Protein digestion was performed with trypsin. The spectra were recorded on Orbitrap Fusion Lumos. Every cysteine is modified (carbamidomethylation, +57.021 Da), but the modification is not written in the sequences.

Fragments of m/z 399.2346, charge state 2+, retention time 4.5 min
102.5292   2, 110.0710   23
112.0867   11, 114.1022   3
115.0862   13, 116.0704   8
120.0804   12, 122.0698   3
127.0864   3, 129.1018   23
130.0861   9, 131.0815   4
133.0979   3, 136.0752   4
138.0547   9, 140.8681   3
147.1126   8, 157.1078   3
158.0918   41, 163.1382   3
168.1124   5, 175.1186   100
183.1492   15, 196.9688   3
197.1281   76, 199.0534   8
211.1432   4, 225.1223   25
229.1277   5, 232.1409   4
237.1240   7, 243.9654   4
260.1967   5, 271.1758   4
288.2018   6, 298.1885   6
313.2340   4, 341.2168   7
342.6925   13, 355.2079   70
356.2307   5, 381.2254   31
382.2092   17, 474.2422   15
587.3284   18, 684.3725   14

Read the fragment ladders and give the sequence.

The precursor's neutral mass is 796.455 Da, given m/z 399.2346 and charge 2+.

y-ion ladder, read starting at the C-terminus, from H2O plus a proton (19.018):
y1 175.1186: +156.1008 = R
y2 232.1409: +57.0223 = G
y4 474.2422: +242.1013 = tentatively N + Q, order unknown
y5 587.3284: +113.0862 = L/I
y6 684.3725: +97.0441 = P
Remainder from the last y ion to MH+: 113.09 = L/I

These steps get as far as LPL[gap 242.1013]GR, leaving the gaps open. L is written for L/I.

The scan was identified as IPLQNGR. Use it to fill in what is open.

Gap 242.1013 -> QN (242.102)
Total: 796.456 Da calculated, 796.455 Da from the precursor.

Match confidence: fairly confident, 95%
Peak assignments: 175.1186 y(1) +R, 232.1409 y(2) +G, 474.2422 y(4) +QN, 587.3284 y(5) +L, 684.3725 y(6) +P, 342.6925 y(6)^2+, 211.1432 b(2) +IP, 157.1078 y(1)-18, 158.0918 y(1)-17, 183.1492 a(2), 112.0867 imm. R-17